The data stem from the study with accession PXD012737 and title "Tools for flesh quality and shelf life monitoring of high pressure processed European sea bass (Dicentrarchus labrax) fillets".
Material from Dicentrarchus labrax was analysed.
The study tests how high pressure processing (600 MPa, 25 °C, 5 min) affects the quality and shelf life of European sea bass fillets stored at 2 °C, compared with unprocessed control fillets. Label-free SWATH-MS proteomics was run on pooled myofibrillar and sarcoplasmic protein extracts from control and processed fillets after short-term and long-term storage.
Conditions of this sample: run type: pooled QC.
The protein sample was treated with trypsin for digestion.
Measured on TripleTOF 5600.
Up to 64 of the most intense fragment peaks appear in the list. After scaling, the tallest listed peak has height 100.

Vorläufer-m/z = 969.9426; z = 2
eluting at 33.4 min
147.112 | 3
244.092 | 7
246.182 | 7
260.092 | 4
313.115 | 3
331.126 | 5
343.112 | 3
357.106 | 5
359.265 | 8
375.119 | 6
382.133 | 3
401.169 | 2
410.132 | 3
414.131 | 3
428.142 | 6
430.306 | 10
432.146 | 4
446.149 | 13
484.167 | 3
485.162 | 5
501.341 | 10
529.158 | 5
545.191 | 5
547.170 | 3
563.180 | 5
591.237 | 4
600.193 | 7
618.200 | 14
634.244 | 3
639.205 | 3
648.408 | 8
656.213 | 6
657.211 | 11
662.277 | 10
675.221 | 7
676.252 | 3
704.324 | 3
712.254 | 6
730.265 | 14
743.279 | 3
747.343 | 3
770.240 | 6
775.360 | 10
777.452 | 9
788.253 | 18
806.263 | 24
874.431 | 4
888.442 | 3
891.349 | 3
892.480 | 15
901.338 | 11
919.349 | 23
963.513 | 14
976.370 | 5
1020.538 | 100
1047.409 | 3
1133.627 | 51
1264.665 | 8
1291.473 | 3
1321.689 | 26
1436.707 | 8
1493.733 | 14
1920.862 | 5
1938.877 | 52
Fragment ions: y1 at 147.11; b3 at 244.09; y2 at 246.18; b4-18 at 313.12; b4 at 331.13; y3 at 359.27; b5-18 at 428.14; y4 at 430.31; b5 at 446.15; b6-18 at 485.16; y5 at 501.34; b7-18 at 600.19; b7 at 618.20; y6 at 648.41; b8-18 at 657.21; b8 at 675.22; y7 at 777.45; b9-18 at 788.25; b9 at 806.26; a10 at 891.35; y8 at 892.48; b10-18 at 901.34; b10 at 919.35; y9 at 963.51; b11 at 976.37; y10 at 1020.54; b12 at 1047.41; y11 at 1133.63; y12 at 1264.67; b14 at 1291.47; y13 at 1321.69; y14 at 1436.71; y15 at 1493.73; prec at 1938.88
Assignment: AGDSDGDGMIGADEFAALVK, high, 99%
PTMs: none
Chemical formula: C81H127N21O32S
Monoisotopic mass: 1937.8677 Da
Mass error: +1.5 ppm
Explained intensity: 79%
Backbone bonds with an ion: 17 of 19
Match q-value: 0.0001
Protein match: Parvalbumin (LOC127373137, A0A8P4KNJ2)
Location: 100-119
Order taken from the database: A1-D3